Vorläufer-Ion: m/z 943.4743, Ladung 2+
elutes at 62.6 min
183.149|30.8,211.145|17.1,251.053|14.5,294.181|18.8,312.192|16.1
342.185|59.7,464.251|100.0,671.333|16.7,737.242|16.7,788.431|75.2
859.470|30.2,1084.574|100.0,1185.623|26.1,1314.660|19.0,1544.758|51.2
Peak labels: 464.251 y4; 788.431 y7; 859.470 y8; 1084.574 y10; 1185.623 y11; 1314.660 y12; 1544.758 y14; 342.185 b3; 183.149 internal PI-CO; 211.145 internal PI; 294.181 internal PIT-H2O; 312.192 internal PIT
Leading candidate: MPITEETPQAPINPYGK, 0.90
Monoisotopic mass: 1884.9292 Da
Matched intensity: 92%
Cleavages seen: 7 of 16
Organism: Solanum lycopersicum
Observed mass: 1884.934 Da

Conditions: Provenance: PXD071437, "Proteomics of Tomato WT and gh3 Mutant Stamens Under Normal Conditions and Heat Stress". Sample origin: Solanum lycopersicum. The sample: strain: Micro-Tom; material: stamens from 10 mm floral buds. Proteins were digested with trypsin. Acquired on Q Exactive.